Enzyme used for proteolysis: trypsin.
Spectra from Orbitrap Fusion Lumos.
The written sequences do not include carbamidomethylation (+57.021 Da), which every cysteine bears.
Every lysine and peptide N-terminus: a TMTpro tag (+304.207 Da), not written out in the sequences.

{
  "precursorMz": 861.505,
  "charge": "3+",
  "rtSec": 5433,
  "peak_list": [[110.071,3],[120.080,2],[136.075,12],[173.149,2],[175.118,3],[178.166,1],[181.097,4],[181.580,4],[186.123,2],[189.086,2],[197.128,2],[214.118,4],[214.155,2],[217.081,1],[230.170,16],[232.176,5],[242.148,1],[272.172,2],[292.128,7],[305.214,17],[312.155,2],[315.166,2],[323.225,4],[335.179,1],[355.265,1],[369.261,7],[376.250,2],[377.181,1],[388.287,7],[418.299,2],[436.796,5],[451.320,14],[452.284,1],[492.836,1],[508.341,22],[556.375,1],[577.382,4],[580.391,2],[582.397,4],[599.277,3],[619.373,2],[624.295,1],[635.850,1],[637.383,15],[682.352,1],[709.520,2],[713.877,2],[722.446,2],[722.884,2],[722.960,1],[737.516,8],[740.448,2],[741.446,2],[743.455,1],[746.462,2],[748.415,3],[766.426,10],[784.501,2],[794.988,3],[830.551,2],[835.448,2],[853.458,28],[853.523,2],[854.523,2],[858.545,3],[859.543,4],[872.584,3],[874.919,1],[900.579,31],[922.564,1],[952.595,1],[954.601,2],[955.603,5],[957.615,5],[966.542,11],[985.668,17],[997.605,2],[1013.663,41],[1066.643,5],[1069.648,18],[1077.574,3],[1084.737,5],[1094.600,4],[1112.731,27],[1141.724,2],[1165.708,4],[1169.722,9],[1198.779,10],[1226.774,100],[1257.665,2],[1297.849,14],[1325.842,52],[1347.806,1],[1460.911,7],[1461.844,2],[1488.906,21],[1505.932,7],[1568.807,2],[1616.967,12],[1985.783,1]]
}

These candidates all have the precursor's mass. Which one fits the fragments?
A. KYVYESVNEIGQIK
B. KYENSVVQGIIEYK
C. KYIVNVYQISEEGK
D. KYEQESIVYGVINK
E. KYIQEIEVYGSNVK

C
Tally of matched b and y ions: 4 for A, 4 for B, 17 for C, 5 for D and 6 for E.

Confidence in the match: very high
Fragment assignments: 1226.774 -> b_5+ | 1325.842 -> b_6+ | 1013.663 -> b_3+ | 900.579 -> b_2+ | 853.458 -> y_5+ | 1112.731 -> b_4+ | 508.341 -> y_2+ | 1488.906 -> b_7+ | 985.668 -> a_3+ | 305.214 -> intact tag | 637.383 -> y_3+ | 451.320 -> y_1+ | 1297.849 -> a_6+ | 136.075 -> Y immonium | 1616.967 -> b_8+ | 966.542 -> y_6+ | 766.426 -> y_4+ | 1198.779 -> a_5+ | 737.516 -> b_1+ | 369.261 -> b_1++ | 1460.911 -> a_7+ | 292.128 -> int YQ | 1084.737 -> a_4+ | 1094.600 -> y_7+ | 214.118 -> int VN | 748.415 -> y_4-H2O+ | 872.584 -> a_2+ | 1077.574 -> y_7-NH3+ | 186.123 -> int VN-CO | 1257.665 -> y_8+ | 214.155 -> int QI-CO | 619.373 -> y_3-H2O+ | 189.086 -> int SE-CO | 709.520 -> a_1+ | 835.448 -> y_5-H2O+ | 217.081 -> int SE | 377.181 -> int NVY | 242.148 -> int QI